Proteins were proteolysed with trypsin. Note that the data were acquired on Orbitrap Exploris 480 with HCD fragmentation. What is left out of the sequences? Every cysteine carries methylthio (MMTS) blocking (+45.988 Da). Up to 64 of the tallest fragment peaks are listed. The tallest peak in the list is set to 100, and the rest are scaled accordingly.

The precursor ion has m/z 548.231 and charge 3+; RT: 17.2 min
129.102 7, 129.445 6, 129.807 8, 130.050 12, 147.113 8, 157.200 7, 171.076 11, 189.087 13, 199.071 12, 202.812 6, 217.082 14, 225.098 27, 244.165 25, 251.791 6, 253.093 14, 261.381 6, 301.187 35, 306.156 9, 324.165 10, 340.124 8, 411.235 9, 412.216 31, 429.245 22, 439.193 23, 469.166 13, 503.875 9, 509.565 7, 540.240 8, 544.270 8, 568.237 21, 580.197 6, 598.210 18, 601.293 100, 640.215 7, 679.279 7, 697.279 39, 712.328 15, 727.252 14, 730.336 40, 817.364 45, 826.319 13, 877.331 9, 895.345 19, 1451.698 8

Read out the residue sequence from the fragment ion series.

A precursor at m/z 548.231 with charge 3+ means a neutral mass of 1641.671 Da.

y ladder as read from the C-terminus, with water plus a proton (19.018) as the base:
y1 147.113: +128.095 = K
y2 244.165: +97.052 = P
y3 301.187: +57.022 = G
y4 429.245: +128.058 = Q
y5 544.270: +115.025 = D
y6 601.293: +57.023 = G
y7 730.336: +129.043 = E
y8 817.364: +87.028 = S
Gap between the last y ion and the whole peptide (MH+): 825.31 = a gap of unknown composition

b series from the N-terminal end, starting value H+ (1.007):
b(n) 324.165: +323.158 = tentatively H + W, order unknown
b(n) 439.193: +115.028 = D
b(n) 568.237: +129.044 = E
b(n) 697.279: +129.042 = E
b(n) 826.319: +129.040 = E

Together the steps give <323.158>DEEESEGDQGPK, with each open stretch written as its mass.

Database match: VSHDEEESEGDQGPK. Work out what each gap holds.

323.158 Da is VSH, whose residues add up to 323.159.
Total: 1641.675 Da calculated, 1641.671 Da from the precursor.

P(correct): 99%
Peak labels:
| m/z | ion |
|---|---|
| 129.102 | y1-H2O |
| 147.113 | y1 |
| 189.087 | int ES-CO |
| 199.071 | int ES-H2O |
| 217.082 | int ES |
| 225.098 | int SH |
| 244.165 | y2 |
| 253.093 | int HD |
| 301.187 | y3 |
| 306.156 | b3-H2O |
| 324.165 | b3 |
| 340.124 | int SHD |
| 411.235 | y4-H2O |
| 412.216 | y4-NH3 |
| 429.245 | y4 |
| 439.193 | b4 |
| 469.166 | int SHDE |
| 540.240 | a5 |
| 544.270 | y5 |
| 568.237 | b5 |
| 601.293 | y6 |
| 697.279 | b6 |
| 712.328 | y7-H2O |
| 730.336 | y7 |
| 817.364 | y8 |
| 826.319 | b7 |
| 895.345 | b8-H2O |